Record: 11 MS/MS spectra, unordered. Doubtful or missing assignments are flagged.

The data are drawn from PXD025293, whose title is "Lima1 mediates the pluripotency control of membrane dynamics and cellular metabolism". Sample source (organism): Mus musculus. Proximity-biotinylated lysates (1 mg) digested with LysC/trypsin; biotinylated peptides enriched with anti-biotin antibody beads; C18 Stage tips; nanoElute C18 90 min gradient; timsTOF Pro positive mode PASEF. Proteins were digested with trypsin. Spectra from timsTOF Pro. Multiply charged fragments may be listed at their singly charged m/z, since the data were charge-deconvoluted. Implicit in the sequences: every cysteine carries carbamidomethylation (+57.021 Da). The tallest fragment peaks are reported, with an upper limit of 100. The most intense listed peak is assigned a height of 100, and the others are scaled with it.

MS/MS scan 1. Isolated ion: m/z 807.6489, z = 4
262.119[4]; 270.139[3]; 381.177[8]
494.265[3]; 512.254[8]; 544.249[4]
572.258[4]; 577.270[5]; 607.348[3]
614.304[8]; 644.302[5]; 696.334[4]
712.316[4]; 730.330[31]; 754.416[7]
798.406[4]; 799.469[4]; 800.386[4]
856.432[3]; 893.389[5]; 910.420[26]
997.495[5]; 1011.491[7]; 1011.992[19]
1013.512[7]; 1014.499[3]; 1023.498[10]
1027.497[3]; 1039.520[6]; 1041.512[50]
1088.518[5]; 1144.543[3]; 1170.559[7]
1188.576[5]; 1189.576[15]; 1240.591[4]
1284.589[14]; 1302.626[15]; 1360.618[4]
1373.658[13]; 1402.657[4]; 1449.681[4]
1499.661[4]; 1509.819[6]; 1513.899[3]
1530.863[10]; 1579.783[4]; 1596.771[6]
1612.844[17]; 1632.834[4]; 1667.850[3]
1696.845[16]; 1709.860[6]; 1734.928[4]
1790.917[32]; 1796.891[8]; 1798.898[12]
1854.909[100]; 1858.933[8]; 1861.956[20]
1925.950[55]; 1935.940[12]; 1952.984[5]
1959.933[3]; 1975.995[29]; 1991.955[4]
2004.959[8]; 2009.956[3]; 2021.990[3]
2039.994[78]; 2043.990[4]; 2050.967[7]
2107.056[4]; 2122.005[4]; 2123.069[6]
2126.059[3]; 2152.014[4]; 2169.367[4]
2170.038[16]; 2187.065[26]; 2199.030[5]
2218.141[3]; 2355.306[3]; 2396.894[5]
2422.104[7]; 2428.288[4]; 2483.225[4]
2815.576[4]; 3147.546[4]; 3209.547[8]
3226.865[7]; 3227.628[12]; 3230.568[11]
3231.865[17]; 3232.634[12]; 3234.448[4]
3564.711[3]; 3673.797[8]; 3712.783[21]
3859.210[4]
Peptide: WFTHASPTLFNAGTNRPQLSSCFLLSM(ox)K
Confidence: very likely
Close rivals: nothing close
Modified residues: oxidation on M27; Chemical formula: C145H219N39O41S2; Precursor error: -0.8 ppm; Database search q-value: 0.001; From protein: Ribonucleoside-diphosphate reductase large subunit (Rrm1, P07742)
Fragment annotation: 381.177: y3 +SM(ox)K, 494.265: y4 +L, 607.348: y5 +L, 754.416: y6 +F, 1088.518: y9 +SSC, 1696.845: y14, 1854.909: y16 +GT, 1925.950: y17 +A, 2039.994: y18 +N, 2187.065: y19 +F, 1014.499: y27^3+, 572.258: b4, 730.330: b6 +AS, 1041.512: b9 +PTL, 1188.576: b10 +F, 1302.626: b11 +N, 1373.658: b12 +A, 1790.917: y16-64, 1861.956: y17-64, 1975.995: y18-64, 2021.990: y18-18, 1011.491: y18-18^2+, 1011.992: y18-17^2+, 2123.069: y19-64, 2170.038: y19-17, 712.316: b6-18, 910.420: b8-18, 1023.498: b9-18, 512.254: b9-18^2+, 1170.559: b10-18, 2009.956: b18-17, 1013.512: a9, 262.119: FN internal

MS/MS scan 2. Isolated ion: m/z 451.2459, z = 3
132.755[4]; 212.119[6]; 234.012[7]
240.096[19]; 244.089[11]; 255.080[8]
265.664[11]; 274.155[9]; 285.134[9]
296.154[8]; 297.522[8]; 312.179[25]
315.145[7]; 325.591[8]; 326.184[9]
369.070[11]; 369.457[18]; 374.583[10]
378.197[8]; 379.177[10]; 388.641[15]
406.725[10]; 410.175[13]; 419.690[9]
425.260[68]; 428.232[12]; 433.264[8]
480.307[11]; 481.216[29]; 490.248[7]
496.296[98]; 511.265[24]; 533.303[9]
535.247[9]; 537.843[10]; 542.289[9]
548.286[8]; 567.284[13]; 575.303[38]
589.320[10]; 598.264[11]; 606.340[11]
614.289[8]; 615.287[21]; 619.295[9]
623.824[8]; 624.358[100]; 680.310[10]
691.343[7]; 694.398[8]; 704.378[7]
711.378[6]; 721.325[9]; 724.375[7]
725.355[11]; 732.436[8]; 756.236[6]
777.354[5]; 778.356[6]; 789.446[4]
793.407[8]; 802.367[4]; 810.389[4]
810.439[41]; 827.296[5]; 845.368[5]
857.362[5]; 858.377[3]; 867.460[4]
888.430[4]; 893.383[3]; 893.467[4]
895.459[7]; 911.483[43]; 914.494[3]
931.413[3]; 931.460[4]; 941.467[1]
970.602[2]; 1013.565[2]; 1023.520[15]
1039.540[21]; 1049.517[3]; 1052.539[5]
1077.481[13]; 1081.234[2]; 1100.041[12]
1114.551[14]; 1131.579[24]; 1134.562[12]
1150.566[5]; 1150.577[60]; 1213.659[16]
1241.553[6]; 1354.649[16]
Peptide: ALQQTWQALHR
Confidence: near certain
Close rivals: nothing close
Modified residues: none; Chemical formula: C60H94N20O16; Precursor error: +0.2 ppm; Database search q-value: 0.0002; From protein: Polyamine-modulated factor 1 (Pmf1, Q9CPV5)
Fragment annotation: 312.179: y2 +HR, 425.260: y3 +L, 496.296: y4 +A, 624.358: y5 +Q, 810.439: y6 +W, 911.483: y7 +T, 1039.540: y8 +Q, 542.289: b5, 589.320: b10^2+, 793.407: y6-17, 893.467: y7-18, 511.265: y8-18^2+, 1150.577: y9-17, 575.303: y9-18^2+, 1023.520: b9-17, 315.145: WQ internal

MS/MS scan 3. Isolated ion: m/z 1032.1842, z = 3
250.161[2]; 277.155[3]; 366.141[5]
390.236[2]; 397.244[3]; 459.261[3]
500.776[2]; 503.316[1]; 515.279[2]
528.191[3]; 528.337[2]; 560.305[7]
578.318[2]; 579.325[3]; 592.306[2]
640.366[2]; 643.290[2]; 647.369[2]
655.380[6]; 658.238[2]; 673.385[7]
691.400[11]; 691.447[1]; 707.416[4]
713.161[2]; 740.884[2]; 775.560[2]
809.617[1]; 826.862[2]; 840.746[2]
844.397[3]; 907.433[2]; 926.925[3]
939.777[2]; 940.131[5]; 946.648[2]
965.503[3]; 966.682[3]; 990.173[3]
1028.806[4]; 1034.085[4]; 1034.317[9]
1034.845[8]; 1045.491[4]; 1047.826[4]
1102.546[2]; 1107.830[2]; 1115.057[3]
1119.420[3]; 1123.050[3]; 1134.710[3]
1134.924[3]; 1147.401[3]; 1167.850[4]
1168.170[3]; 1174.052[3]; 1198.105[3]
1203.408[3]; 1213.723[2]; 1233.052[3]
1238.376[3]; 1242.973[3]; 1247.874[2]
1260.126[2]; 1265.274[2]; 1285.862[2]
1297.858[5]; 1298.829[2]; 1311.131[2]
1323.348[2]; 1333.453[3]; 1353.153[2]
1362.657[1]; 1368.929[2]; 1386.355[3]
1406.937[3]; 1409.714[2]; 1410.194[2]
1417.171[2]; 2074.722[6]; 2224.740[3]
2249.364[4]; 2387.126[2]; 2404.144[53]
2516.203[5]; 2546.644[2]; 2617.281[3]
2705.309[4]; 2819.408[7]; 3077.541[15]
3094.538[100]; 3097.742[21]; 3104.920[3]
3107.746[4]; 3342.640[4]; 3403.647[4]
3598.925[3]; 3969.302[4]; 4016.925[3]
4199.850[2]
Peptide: IYISTLPYTQNIQICHIEGSQHHVDK
Confidence: very likely
Close rivals: nothing close
Modified residues: only the fixed ones; Chemical formula: C137H212N38O42S; Precursor error: -1.1 ppm; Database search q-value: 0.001; From protein: A-kinase anchor protein 1, mitochondrial (Akap1, O08715)
Fragment annotation: 907.433: y8, 844.397: y14^2+, 2404.144: y20, 2705.309: y23 +STL, 1353.153: y23^2+, 1409.714: y24^2+ +I, 940.131: y24^3+, 277.155: b2 +IY, 390.236: b3 +I, 578.318: b5 +ST, 691.400: b6 +L, 1123.050: b19^2+, 2387.126: y20-17, 459.261: b4-18, 560.305: b5-18, 673.385: b6-18, 3094.538: p

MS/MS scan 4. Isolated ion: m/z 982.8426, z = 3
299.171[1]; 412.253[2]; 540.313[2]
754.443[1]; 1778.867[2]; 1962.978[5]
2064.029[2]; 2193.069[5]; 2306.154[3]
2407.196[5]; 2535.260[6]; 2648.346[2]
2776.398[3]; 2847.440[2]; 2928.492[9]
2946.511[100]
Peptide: VAGALQTIETALAQYHLSQLCVGFNGGK
Confidence: very likely
Close rivals: nothing close
Modified residues: only the fixed ones; Chemical formula: C130H208N36O40S; Precursor error: -0.3 ppm; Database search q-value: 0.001; From protein: FAD synthase (Flad1, Q8R123)
Fragment annotation: 1778.867: y16, 1962.978: y18 +AL, 2064.029: y19 +T, 2193.069: y20 +E, 2306.154: y21 +I, 2407.196: y22 +T, 2535.260: y23 +Q, 2648.346: y24 +L, 2776.398: y26 +GA, 2847.440: y27 +A, 299.171: b4, 412.253: b5 +L, 540.313: b6 +Q, 754.443: b8 +TI, 2946.511: p

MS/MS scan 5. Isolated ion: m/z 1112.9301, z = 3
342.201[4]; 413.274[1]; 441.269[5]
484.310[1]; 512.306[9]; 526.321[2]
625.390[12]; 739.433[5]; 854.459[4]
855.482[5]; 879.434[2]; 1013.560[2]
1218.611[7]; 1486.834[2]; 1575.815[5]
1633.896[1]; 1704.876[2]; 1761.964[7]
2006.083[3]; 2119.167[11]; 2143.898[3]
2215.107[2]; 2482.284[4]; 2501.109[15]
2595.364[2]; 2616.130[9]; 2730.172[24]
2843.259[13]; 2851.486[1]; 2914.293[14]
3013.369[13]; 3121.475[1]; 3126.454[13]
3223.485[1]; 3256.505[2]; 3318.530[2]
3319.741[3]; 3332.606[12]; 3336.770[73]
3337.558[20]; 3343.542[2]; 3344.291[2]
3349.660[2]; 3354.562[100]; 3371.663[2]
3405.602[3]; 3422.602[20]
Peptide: VTSVVQQLPAVHQVFQPFLPIEPTAYWNK
Confidence: very likely
Close rivals: nothing close
Modified residues: none; Chemical formula: C159H238N38O41; Precursor error: -0.7 ppm; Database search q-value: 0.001; From protein: Huntingtin (Htt, P42859)
Fragment annotation: 879.434: y7, 1218.611: y10 +PIE, 1575.815: y13 +PFL, 2215.107: y18, 2482.284: y21 +PAV, 2595.364: y22 +L, 2851.486: y24 +QQ, 855.482: b8, 1486.834: b14, 1633.896: b15 +F, 1761.964: b16 +Q, 2006.083: b18 +PF, 2119.167: b19 +L, 3336.770: p

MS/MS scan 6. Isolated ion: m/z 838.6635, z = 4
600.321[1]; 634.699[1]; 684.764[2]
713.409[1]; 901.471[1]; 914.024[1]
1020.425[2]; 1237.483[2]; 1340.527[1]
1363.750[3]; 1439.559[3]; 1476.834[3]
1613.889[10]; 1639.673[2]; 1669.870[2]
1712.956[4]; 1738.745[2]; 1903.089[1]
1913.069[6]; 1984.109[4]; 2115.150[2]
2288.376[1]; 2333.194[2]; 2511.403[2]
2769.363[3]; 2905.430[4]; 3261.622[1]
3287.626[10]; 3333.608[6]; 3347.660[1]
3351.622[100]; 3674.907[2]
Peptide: GLQM(ox)HGQHDGCMASLVHLAFQIYEALRPR
Confidence: very likely
Close rivals: nothing close
Modified residues: oxidation on M4; Chemical formula: C145H227N45O41S3; Precursor error: +0.8 ppm; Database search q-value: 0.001; From protein: Exportin-5 (Xpo5, Q924C1)
Fragment annotation: 1363.750: y11, 1476.834: y12 +L, 1613.889: y13 +H, 1712.956: y14 +V, 1913.069: y16 +SL, 1984.109: y17 +A, 2115.150: y18 +M, 2769.363: y24, 1020.425: b9, 1237.483: b11 +GC, 684.764: b12^2+ +M, 1439.559: b13 +A, 1639.673: b15 +SL, 1738.745: b16 +V, 3351.622: p

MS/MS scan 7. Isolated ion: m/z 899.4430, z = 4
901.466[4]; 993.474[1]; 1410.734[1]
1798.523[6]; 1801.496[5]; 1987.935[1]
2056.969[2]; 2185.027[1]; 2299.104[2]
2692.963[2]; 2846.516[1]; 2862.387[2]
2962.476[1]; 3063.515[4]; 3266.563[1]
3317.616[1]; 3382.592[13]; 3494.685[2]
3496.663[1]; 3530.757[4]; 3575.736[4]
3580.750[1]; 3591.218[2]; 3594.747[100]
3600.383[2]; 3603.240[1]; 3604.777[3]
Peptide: VLDGM(ox)TVVHSIELQATDGHDRPLTDCTIVNSGK
Confidence: toss-up
Close rivals: nothing close
Fragment annotation: 993.474: y9, 2056.969: y19, 2185.027: y20 +Q, 2962.476: y27, 3063.515: y28 +T, 3382.592: y31 +DGM(ox), 1410.734: b13, 3594.747: p

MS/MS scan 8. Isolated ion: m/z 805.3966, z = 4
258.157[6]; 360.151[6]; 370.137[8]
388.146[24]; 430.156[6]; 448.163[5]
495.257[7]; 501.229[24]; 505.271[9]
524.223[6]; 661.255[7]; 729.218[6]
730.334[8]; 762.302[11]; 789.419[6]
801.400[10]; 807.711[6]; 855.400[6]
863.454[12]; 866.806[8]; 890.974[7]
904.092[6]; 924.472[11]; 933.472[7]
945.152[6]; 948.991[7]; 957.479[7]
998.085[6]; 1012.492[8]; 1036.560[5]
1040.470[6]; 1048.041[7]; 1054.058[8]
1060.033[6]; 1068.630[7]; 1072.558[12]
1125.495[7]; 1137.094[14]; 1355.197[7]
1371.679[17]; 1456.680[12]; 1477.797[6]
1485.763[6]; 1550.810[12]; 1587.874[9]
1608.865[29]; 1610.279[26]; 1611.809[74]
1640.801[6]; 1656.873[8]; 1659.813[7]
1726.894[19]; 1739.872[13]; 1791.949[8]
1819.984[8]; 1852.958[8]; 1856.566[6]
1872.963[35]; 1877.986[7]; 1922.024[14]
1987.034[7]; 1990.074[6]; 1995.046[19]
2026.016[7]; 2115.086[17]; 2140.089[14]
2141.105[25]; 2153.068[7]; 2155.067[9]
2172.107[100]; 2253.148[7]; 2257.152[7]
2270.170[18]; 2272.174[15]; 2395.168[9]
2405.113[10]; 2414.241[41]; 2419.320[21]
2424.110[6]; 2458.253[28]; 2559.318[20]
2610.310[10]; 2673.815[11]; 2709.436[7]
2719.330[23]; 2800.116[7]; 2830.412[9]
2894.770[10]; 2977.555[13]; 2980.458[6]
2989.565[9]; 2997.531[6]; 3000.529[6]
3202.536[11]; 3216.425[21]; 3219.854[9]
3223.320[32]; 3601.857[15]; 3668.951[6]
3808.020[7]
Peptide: DSGQLCTWVGELFLELHNGTYTTHAQLK
Confidence: very likely
Close rivals: nothing close
Modified residues: only the fixed ones; Chemical formula: C143H216N38O45S; Precursor error: +2.2 ppm; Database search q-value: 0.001; From protein: Alpha-mannosidase 2C1 (Man2c1, Q91W89)
Fragment annotation: 495.257: y13^3+, 863.454: y15^2+ +LE, 1872.963: y16 +F, 2115.086: y18 +EL, 2172.107: y19 +G, 388.146: b4, 501.229: b5 +L, 661.255: b6 +C, 762.302: b7 +T, 2155.067: y19-17, 2253.148: y20-18, 370.137: b4-18, 360.151: a4, 430.156: CTW-18 internal, 448.163: CTW internal

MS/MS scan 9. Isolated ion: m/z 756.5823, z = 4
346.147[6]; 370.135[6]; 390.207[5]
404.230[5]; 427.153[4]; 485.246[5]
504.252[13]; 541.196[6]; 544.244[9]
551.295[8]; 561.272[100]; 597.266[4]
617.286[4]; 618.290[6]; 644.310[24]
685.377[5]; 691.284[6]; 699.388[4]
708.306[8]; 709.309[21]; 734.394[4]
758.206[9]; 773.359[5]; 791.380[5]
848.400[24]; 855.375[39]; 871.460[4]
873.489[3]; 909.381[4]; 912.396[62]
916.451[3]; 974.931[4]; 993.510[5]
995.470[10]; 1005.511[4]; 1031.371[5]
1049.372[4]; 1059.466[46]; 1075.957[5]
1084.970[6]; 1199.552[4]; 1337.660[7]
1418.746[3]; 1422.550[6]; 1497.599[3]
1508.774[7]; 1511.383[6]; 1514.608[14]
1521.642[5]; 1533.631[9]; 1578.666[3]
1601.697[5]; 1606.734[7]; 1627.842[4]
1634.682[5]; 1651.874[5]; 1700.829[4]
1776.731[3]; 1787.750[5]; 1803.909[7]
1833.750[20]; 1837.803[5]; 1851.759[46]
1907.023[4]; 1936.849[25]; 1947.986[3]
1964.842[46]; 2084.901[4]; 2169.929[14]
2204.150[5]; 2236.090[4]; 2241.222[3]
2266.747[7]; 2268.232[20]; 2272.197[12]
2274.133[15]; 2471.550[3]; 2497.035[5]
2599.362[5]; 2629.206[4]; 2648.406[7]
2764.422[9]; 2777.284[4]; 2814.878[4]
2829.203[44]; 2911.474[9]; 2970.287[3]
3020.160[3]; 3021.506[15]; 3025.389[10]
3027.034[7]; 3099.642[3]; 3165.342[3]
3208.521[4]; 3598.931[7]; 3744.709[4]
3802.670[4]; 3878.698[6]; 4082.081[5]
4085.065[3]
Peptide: EGSGGGGGM(ox)DDIFSHIFGGGLFGFM(ox)GNQSR
Confidence: very likely
Close rivals: nothing close
Modified residues: oxidation on M9 and oxidation on M25; Chemical formula: C129H187N37O44S2; Precursor error: +0.9 ppm; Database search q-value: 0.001; From protein: DnaJ homolog subfamily A member 2 (Dnaja2, Q9QYJ0)
Fragment annotation: 390.207: y3 +QSR, 504.252: y4 +N, 561.272: y5 +G, 708.306: y6 +M(ox), 855.375: y7 +F, 912.396: y8 +G, 1059.466: y9 +F, 773.359: y21^3+, 1533.631: b16, 1851.759: b20, 1964.842: b21 +L, 1084.970: b23^2+ +FG, 544.244: y5-17, 644.310: y6-64, 691.284: y6-17, 346.147: y6-17^2+, 791.380: y7-64, 848.400: y8-64, 995.470: y9-64, 370.135: b5-18, 427.153: b6-18, 541.196: b8-18, 1031.371: b12-18, 1776.731: b19-18, 1787.750: b20-64, 1833.750: b20-18, 1075.957: b23-18^2+, 1936.849: a21

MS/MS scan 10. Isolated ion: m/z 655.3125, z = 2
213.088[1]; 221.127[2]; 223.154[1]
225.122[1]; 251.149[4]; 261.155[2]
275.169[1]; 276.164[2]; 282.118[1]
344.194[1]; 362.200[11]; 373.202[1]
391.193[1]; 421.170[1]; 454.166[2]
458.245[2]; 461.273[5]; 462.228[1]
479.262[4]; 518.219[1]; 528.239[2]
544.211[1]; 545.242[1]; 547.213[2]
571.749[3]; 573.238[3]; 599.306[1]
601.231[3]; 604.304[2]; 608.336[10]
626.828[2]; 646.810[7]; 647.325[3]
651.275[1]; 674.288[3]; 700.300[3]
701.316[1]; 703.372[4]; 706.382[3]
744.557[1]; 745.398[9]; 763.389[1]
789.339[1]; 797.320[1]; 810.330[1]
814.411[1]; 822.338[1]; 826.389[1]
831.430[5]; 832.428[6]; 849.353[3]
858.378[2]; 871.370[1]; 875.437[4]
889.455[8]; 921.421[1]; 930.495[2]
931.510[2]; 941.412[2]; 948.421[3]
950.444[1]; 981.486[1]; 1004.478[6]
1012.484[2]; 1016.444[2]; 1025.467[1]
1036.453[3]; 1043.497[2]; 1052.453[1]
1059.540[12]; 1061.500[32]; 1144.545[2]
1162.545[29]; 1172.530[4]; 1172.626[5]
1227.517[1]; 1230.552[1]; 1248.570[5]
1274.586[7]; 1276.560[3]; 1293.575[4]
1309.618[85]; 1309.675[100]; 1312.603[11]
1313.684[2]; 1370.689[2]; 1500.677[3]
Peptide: FTGDGSHFVSAGK
Confidence: near certain
Close rivals: nothing close
Modified residues: none; Chemical formula: C58H84N16O19; Precursor error: +0.4 ppm; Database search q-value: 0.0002; From protein: WD repeat-containing protein 18 (Wdr18, Q4VBE8)
Fragment annotation: 275.169: y3 +AGK, 362.200: y4 +S, 461.273: y5 +V, 608.336: y6 +F, 745.398: y7 +H, 373.202: y7^2+, 832.428: y8 +S, 889.455: y9 +G, 1004.478: y10 +D, 1061.500: y11 +G, 1162.545: y12 +T, 421.170: b4, 849.353: b8, 948.421: b9 +V, 344.194: y4-18, 814.411: y8-18, 1043.497: y11-18, 1144.545: y12-18, 547.213: b6-18, 221.127: a2, 1309.618: p, 282.118: GSH internal

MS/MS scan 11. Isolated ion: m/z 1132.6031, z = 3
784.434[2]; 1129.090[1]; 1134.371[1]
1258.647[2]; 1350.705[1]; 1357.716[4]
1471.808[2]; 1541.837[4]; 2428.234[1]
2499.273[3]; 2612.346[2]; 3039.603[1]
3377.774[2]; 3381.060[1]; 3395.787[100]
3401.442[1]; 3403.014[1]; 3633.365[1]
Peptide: WGIVSAGLIANDFTTVLSSLPSSEHQVVAVAAR
Confidence: toss-up
Close rivals: nothing close
Fragment annotation: 1350.705: y13, 2428.234: y23, 2499.273: y24 +A, 2612.346: y25 +I, 3039.603: y30, 784.434: b8, 3395.787: p